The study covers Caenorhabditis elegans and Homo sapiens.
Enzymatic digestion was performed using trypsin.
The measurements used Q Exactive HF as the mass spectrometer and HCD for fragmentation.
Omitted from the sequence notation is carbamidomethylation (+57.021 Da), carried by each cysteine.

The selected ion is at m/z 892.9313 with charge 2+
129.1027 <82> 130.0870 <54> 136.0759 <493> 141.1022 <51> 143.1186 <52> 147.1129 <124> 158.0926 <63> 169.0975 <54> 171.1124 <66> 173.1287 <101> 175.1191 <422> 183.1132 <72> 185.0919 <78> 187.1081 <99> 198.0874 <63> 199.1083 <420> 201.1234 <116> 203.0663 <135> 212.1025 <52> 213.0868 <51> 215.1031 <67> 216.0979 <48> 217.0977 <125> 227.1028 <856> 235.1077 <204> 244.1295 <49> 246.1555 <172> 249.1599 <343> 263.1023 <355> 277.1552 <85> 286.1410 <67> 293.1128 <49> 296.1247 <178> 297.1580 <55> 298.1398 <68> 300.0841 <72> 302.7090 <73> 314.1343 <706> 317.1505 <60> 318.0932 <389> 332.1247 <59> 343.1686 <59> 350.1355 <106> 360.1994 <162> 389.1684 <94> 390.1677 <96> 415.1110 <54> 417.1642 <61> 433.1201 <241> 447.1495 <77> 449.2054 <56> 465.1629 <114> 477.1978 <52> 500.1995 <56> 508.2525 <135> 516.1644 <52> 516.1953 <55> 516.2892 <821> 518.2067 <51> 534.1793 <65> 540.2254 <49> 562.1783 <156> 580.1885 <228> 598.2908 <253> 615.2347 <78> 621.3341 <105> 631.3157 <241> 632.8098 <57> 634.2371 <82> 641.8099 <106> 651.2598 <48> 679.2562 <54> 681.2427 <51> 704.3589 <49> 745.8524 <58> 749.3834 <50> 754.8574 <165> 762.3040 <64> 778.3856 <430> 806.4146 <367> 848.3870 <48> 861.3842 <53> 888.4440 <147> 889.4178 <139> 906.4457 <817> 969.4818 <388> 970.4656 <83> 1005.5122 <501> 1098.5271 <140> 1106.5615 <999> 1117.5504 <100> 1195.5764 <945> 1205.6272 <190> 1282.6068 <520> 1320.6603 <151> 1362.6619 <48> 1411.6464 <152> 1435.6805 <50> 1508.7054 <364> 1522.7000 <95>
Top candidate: LYPESPEYGQLGFER (confidence 0.99)
PTMs: none
Chemical formula: C82H117N19O26
Calculated mass: 1783.8417 Da
Explained intensity: 35%
Backbone bonds with an ion: 10 of 14
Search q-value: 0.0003
From protein: Luc7-like protein 3 (luc-7l3, Q8ITY5)
Position in protein: 71-85
Peaks accounted for: 175.1191 -> y1; 508.2525 -> y4; 621.3341 -> y5; 806.4146 -> y7; 969.4818 -> y8; 1098.5271 -> y9; 1195.5764 -> y10; 598.2908 -> y10^2; 1282.6068 -> y11; 641.8099 -> y11^2; 1411.6464 -> y12; 1508.7054 -> y13; 754.8574 -> y13^2; 277.1552 -> b2; 158.0926 -> y1-NH3; 632.8098 -> y11-H2O^2; 745.8524 -> y13-H2O^2; 249.1599 -> a2; 296.1247 -> internal PES-H2O; 314.1343 -> internal PES; 390.1677 -> internal YPE; 477.1978 -> internal YPES; 136.0759 -> imm Y
Likely also present: FDSDDVTVQFDGVNAR, charge 2, m/z 892.91; its peaks: 246.1555 -> y2; 263.1023 -> b2; 350.1355 -> b3; 360.1994 -> y3; 465.1629 -> b4; 516.2892 -> y5; 580.1885 -> b5; 631.3157 -> y6; 679.2562 -> b6; 778.3856 -> y7; 906.4457 -> y8; 1005.5122 -> y9; 1106.5615 -> y10; 1205.6272 -> y11; 1320.6603 -> y12; 1435.6805 -> y13